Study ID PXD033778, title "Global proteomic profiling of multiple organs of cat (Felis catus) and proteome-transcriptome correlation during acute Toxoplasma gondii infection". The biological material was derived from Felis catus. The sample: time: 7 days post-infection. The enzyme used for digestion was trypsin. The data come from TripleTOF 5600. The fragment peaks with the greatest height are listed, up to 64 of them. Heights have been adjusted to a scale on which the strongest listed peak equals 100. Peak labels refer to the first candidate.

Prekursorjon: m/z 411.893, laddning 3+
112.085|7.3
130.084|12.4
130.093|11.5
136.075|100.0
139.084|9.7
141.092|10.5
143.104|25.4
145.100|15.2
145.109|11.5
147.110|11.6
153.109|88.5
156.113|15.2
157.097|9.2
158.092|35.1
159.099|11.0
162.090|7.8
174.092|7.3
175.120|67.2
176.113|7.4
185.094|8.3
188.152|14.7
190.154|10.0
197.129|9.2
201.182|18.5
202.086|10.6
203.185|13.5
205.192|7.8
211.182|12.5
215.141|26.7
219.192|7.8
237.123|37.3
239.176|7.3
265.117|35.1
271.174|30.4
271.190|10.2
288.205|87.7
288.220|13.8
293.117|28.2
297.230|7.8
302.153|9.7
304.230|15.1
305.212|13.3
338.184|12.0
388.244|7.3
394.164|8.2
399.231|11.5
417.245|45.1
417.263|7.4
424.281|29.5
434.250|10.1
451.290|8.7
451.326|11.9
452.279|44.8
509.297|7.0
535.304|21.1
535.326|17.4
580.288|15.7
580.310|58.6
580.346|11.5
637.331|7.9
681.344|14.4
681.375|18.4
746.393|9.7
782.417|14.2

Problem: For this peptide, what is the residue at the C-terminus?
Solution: Arginine (R).

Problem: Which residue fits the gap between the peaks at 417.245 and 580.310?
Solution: Subtraction gives 163.065, which matches the residue mass of tyrosine (Y) (163.063).

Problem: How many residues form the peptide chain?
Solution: Residues: 7.

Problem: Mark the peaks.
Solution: {"175.120": "y1 +R", "288.205": "y2 +I", "417.245": "y3 +E", "580.310": "y4 +Y", "681.344": "y5 +T", "782.417": "y6 +T", "452.279": "b1 +[iTRAQ8plex]-F", "158.092": "y1-NH3", "271.174": "y2-NH3", "399.231": "y3-H2O", "535.326": "b2-H2O", "424.281": "a1", "237.123": "int TY-CO", "265.117": "int TY", "394.164": "int TYE", "136.075": "Y immonium", "305.212": "whole tag"}

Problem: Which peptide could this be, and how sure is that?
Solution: [iTRAQ8plex]-FTTYEIR
Est. probability: 99%
Competing matches: none

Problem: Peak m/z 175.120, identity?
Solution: You are looking at y1 at m/z 175.120, which corresponds to the last residue (R), charge 1+.

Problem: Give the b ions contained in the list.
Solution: b1.

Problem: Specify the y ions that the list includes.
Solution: y1, y2, y3, y4, y5 and y6.